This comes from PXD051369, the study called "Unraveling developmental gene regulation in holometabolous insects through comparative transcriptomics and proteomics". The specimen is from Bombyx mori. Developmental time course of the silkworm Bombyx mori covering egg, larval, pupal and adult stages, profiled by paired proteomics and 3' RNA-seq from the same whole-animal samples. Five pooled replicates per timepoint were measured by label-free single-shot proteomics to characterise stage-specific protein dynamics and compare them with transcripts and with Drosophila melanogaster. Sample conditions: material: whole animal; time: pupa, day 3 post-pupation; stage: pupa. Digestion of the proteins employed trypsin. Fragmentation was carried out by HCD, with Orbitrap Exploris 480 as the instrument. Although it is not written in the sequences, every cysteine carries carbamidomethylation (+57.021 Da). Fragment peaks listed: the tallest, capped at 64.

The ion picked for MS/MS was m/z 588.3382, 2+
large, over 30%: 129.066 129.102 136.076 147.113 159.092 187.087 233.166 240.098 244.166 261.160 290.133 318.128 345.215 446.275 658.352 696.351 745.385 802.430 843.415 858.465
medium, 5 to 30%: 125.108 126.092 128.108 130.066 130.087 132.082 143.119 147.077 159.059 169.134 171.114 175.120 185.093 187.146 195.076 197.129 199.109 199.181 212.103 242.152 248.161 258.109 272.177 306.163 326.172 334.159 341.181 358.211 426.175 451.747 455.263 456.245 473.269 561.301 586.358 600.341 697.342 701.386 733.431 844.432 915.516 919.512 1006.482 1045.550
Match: LFLTTEINPK, 99%
Chemical formula: C55H90N12O16 | Mass error: +1.8 ppm | Measured neutral mass: 1174.662 Da | Order not shown by the fragments: L1-F2, E6-I7
Peaks accounted for:
a2 233.166
b2 261.160
y1 147.113
y2 244.166
y1-H2O 129.102
y7 802.430
y8 915.516
y3 358.211
y1-NH3 130.087
y6 701.386
y3-NH3 341.181
y5 600.341
y9-NH3 1045.550